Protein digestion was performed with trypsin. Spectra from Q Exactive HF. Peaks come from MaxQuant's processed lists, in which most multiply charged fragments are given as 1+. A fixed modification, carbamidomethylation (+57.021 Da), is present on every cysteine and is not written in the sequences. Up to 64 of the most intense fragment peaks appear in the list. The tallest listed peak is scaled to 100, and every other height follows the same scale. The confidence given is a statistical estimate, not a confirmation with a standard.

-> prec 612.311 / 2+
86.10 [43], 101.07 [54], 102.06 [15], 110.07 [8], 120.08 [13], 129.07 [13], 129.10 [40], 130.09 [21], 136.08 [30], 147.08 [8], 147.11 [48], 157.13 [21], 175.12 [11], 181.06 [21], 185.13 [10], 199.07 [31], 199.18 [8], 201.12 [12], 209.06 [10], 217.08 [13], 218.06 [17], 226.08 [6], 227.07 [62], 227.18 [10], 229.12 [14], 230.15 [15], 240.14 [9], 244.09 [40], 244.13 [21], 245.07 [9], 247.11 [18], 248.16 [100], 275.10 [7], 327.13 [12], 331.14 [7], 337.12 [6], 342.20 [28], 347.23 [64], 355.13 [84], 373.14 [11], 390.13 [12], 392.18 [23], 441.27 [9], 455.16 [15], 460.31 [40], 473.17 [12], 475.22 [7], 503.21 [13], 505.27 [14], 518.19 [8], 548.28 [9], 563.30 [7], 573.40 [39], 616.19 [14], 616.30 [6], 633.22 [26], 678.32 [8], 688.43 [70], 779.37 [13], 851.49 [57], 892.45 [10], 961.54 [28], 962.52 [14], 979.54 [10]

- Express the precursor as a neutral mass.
  1222.607 Da, from (m/z − 1.00728) × 2.

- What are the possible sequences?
  EDQYDLLVTK
Probability: 0.99

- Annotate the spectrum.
  y1	147.11
y2	248.16
y3	347.23
y4	460.31
y5	573.40
y6	688.43
y7	851.49
y8	979.54
b2	245.07
b3	373.14
y1-H2O	129.10
y1-NH3	130.09
y2-H2O	230.15
y8-H2O	961.54
y8-NH3	962.52
b2-H2O	227.07
b3-H2O	355.13
b4-H2O	518.19
b5-H2O	633.22
a1	102.06
a2	217.08
internal LL-CO	199.18
internal VT	201.12
internal LL	227.18
internal DL	229.12
internal DQ	244.09
internal DLL	342.20
internal YDL	392.18
internal DLLV	441.27
internal YDLL	505.27
immonium L/I	86.10
immonium Q	101.07
immonium Y	136.08

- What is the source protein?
  ubiquitinyl hydrolase 1 (SMACR_02643, A0A8S9A397), residues 977 to 986.

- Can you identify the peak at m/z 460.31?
  The peak at m/z 460.31 is the ion y4, which here means the last 4 residues (LVTK), charge 1+.